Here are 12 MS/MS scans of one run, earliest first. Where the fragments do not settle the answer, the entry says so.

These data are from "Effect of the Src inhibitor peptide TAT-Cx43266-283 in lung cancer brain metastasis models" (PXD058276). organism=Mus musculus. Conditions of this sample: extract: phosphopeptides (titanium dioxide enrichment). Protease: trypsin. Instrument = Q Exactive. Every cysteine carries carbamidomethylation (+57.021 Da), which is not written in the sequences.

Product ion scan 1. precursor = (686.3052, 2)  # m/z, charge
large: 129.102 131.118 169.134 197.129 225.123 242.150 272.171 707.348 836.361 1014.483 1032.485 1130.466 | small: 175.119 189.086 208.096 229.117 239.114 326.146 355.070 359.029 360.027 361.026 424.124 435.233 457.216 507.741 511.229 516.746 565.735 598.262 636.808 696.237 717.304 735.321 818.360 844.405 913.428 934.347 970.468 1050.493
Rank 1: IQPVTHSGQHST[+79.9663] (toss-up, 55%) / IQPVTHSGQHS[+79.9663]T (toss-up, 40%)
Localization is not certain.
Peak identities for the first candidate:
- y3, 424.124
- y6, 696.237
- y8, 934.347
- y10, 1130.466
- y10++, 565.735
- b2, 242.150
- y2-H3PO4, 189.086
- y3-H3PO4, 326.146
- y5-H3PO4, 511.229
- y6-H3PO4, 598.262
- y7-H3PO4, 735.321
- y8-H3PO4, 836.361
- y10-H3PO4, 1032.485
- y10-H3PO4++, 516.746
- b2-NH3, 225.123
- int PV-CO, 169.134
- int PV, 197.129
- int TH, 239.114
- int PVTH, 435.233

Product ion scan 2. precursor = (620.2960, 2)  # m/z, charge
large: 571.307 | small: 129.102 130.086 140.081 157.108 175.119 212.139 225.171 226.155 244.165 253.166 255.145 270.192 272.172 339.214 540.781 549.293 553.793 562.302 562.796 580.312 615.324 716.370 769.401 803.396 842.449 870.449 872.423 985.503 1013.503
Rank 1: RLS[+79.9663]STGGQTPR (near certain, 98%)
Modified residues: phosphorylation on S3 | Precursor error: +0.5 ppm | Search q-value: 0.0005
Peak identities:
- y1, 175.119
- y2, 272.172
- y6, 615.324
- y7, 716.370
- y8, 803.396
- b2, 270.192
- y1-H2O, 157.108
- y2-NH3, 255.145
- y9-H3PO4, 872.423
- y10-H3PO4, 985.503
- b2-NH3, 253.166
- b3-H3PO4, 339.214
- b8-H3PO4, 769.401
- b9-H3PO4, 870.449
- prec-H3PO4++, 571.307

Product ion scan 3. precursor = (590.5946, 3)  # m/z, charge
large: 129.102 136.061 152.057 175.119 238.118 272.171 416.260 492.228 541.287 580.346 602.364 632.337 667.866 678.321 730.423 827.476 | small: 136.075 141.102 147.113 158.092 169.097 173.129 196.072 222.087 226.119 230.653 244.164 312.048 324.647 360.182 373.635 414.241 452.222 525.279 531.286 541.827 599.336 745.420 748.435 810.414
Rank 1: S[+79.9663]TS[+79.9663]HDRVPQSVQIR (toss-up, 60%) / S[+79.9663]T[+79.9663]SHDRVPQSVQIR (long shot, 25%) / ST[+79.9663]S[+79.9663]HDRVPQSVQIR (long shot, 10%)
Localization is not certain.
Peak identities for the first candidate:
- y1, 175.119
- y3, 416.260
- y5, 602.364
- y6, 730.423
- y7, 827.476
- y7++, 414.241
- y9++, 541.827
- y10++, 599.336
- y11++, 667.866
- y1-NH3, 158.092
- b6-H3PO4++, 373.635

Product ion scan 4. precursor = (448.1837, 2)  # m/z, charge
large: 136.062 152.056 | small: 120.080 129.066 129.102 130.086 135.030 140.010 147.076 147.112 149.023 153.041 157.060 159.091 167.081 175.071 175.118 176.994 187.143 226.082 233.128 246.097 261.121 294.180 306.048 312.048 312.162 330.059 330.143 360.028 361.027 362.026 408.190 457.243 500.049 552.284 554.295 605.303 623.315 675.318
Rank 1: SSS[+79.9663]PYFK (near certain, 99%)
Modified residues: phosphorylation on S3 | Precursor error: +0.4 ppm | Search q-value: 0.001
Peak identities:
- y1, 147.112
- y2, 294.180
- y3, 457.243
- y4, 554.295
- b2, 175.071
- y1-H2O, 129.102
- y1-NH3, 130.086
- y5-H3PO4, 623.315
- y5-H3PO4++, 312.162
- b2-H2O, 157.060
- a2, 147.076
- Imm-F, 120.080

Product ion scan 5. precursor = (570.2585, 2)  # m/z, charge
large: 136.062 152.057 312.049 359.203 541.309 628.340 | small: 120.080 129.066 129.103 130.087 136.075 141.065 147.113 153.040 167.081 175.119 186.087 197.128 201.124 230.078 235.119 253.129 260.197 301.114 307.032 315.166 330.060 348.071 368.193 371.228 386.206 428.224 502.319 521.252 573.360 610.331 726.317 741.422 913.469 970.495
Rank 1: AGGDLSLS[+79.9663]PSR (near certain, 99%)
Modified residues: phosphorylation on S8 | Precursor error: +0.4 ppm
Peak identities:
- y1, 175.119
- y3, 359.203
- y6, 726.317
- b2, 129.066
- b3, 186.087
- b4, 301.114
- y4-H3PO4, 428.224
- y5-H3PO4, 541.309
- y6-H3PO4, 628.340
- y7-H3PO4, 741.422
- y9-H3PO4, 913.469
- y10-H3PO4, 970.495
- int GGD, 230.078

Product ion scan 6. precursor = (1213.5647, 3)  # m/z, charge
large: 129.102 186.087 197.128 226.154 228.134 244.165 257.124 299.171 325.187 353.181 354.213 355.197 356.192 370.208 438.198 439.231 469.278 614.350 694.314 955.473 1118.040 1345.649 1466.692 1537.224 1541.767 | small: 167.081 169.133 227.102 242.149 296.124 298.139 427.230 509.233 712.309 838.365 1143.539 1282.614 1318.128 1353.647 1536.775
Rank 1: INAAVAS[+79.9663]PEAASNQPEAASTHPVTTSTPEDLEQPK (very likely, 90%)
Modified residues: phosphorylation on S7 | Precursor error: -1.7 ppm | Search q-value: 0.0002
Peak identities:
- y2, 244.165
- y5, 614.350
- y8, 955.473
- y12, 1345.649
- y14, 1541.767
- y21++, 1118.040
- y24++, 1282.614
- y25++, 1318.128
- y26++, 1353.647
- y28++, 1466.692
- b2, 228.134
- b3, 299.171
- b4, 370.208
- b5, 469.278
- y1-H2O, 129.102
- y2-H2O, 226.154
- y3-H2O, 354.213
- y3-NH3, 355.197
- b4-NH3, 353.181
- int PV-CO, 169.133
- int NA, 186.087
- int PV, 197.128
- int PE, 227.102
- int AAV, 242.149
- int NAA, 257.124
- int PEA, 298.139
- int NAAV, 356.192
- int PEDLEQ, 712.309

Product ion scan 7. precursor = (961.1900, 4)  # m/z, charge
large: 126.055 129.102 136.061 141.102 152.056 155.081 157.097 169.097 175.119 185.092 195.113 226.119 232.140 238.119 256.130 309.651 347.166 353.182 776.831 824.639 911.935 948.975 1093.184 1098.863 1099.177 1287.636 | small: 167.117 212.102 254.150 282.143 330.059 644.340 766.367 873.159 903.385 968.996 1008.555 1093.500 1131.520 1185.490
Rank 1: SPAPPPPAVFPAARPEPGEGLSS[+79.9663]PAGGSYETGDRDDGR (likely, 70%) / SPAPPPPAVFPAARPEPGEGLS[+79.9663]SPAGGSYETGDRDDGR (long shot, 15%)
Localization is not certain.
Peak identities for the first candidate:
- y1, 175.119
- y2, 232.140
- y3, 347.166
- y5++, 309.651
- y15++, 776.831
- y33+++, 1131.520
- b2, 185.092
- b3, 256.130
- b4, 353.182
- b7, 644.340
- b3-H2O, 238.119
- a2, 157.097
- int PA-CO, 141.102
- int PG, 155.081
- int PP-CO, 167.117
- int PA, 169.097
- int PP, 195.113
- int PAG, 226.119

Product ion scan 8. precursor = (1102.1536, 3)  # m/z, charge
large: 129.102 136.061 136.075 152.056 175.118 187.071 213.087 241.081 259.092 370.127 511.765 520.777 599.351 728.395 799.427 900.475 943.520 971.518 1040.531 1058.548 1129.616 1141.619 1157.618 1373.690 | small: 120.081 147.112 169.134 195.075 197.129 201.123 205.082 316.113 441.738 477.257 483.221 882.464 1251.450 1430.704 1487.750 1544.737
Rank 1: RLTVEEATASVSEGGGLQGITMKDS[+79.9663]DEEEEG (toss-up, 60%) / RLTVEEATASVSEGGGLQGIT[+79.9663]MKDSDEEEEG (long shot, 30%)
Localization is not certain.
Peak identities for the first candidate:
- y2, 205.082
- b5, 599.351
- b6, 728.395
- b7, 799.427
- b8, 900.475
- b9, 971.518
- b10, 1058.548
- b11, 1157.618
- b13, 1373.690
- b14, 1430.704
- b15, 1487.750
- b16, 1544.737
- y2-H2O, 187.071
- y3-H2O, 316.113
- y11-H3PO4, 1251.450
- b8-H2O, 882.464
- b8-H2O++, 441.738
- b9-H2O++, 477.257
- b10-H2O, 1040.531
- b10-H2O++, 520.777
- a9, 943.520
- a11, 1129.616
- int TV, 201.123
- int EE-H2O, 241.081
- int EE, 259.092

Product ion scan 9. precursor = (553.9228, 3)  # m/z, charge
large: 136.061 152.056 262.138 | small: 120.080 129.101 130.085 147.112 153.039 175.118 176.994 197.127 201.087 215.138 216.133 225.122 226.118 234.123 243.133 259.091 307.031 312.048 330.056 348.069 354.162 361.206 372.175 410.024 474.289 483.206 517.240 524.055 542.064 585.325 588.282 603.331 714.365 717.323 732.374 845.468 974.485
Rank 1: SKS[+79.9663]MTAELEELVDK (toss-up, 55%) / SKSMT[+79.9663]AELEELVDK (long shot, 35%)
Localization is not certain.
Peak identities for the first candidate:
- y1, 147.112
- y2, 262.138
- y3, 361.206
- y4, 474.289
- y5, 603.331
- y6, 732.374
- b2, 216.133
- y1-H2O, 129.101
- y1-NH3, 130.085
- y5-H2O, 585.325
- y6-H2O, 714.365
- b5-H3PO4, 517.240
- b6-H3PO4, 588.282
- b7-H3PO4, 717.323
- int ELE-H2O, 354.162
- int ELE, 372.175

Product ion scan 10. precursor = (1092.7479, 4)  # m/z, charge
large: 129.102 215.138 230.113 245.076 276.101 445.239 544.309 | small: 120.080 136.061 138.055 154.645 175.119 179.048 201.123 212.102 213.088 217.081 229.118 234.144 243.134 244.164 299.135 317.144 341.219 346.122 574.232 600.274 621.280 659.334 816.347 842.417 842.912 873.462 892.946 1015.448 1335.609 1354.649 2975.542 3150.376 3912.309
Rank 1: IEKLS[+79.9663]DDEDVDITDELDELTSQTSQNSGSHLTLDVPNSK (very likely, 85%)
Modified residues: phosphorylation on S5 | Precursor error: -1.7 ppm | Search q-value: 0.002
Peak identities:
- y2, 234.144
- y4, 445.239
- y5, 544.309
- y6, 659.334
- y8, 873.462
- y16++, 842.417
- y17++, 892.946
- b2, 243.134
- y1-H2O, 129.102
- b11-H3PO4++, 621.280
- a2, 215.138
- int DI-CO, 201.123
- int PN, 212.102
- int TD, 217.081
- int DI, 229.118
- int QT, 230.113
- int DE, 245.076
- int PNS, 299.135
- int TSQ, 317.144
- int TDE, 346.122
- y16++ isotope, 842.912

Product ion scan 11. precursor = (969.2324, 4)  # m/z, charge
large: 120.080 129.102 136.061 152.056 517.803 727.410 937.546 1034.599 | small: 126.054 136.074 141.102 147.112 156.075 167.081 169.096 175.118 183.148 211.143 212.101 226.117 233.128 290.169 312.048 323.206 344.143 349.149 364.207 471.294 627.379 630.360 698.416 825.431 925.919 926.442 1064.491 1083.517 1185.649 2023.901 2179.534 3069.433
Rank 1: FTSSQTQS[+79.9663]PTPPKPPSPSFELGLSNFPPLPGAAGNLK (long shot, 20%) / FTSSQTQSPTPPKPPS[+79.9663]PSFELGLSNFPPLPGAAGNLK (long shot, 15%) / FTSSQTQSPT[+79.9663]PPKPPSPSFELGLSNFPPLPGAAGNLK (long shot, 5%)
Localization is not certain.
Peak identities for the first candidate:
- y1, 147.112
- y7, 630.360
- y8, 727.410
- y8++, 364.207
- y10, 937.546
- y11, 1034.599
- y11++, 517.803
- y1-H2O, 129.102
- int PL-CO, 183.148
- int PL, 211.143
- int PGA, 226.117
- int PPK, 323.206
- int SNF, 349.149
- Imm-F, 120.080

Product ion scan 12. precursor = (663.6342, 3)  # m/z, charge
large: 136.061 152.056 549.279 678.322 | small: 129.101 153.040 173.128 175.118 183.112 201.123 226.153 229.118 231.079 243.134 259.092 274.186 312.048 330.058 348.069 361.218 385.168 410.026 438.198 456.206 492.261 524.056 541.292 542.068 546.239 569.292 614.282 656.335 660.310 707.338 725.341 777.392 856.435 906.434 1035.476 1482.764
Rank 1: ASLS[+79.9663]DLSSLEEVEGMSVR (toss-up, 55%) / AS[+79.9663]LSDLSSLEEVEGMSVR (long shot, 25%) / ASLSDLSS[+79.9663]LEEVEGMSVR (long shot, 10%) / ASLSDLS[+79.9663]SLEEVEGMSVR (long shot, 10%)
Localization is not certain.
Peak identities for the first candidate:
- y1, 175.118
- y2, 274.186
- y3, 361.218
- y4, 492.261
- y5, 549.279
- y6, 678.322
- y7, 777.392
- y8, 906.434
- y9, 1035.476
- y6-H2O, 660.310
- b5-H3PO4, 456.206
- b6-H3PO4, 569.292
- b9-H3PO4, 856.435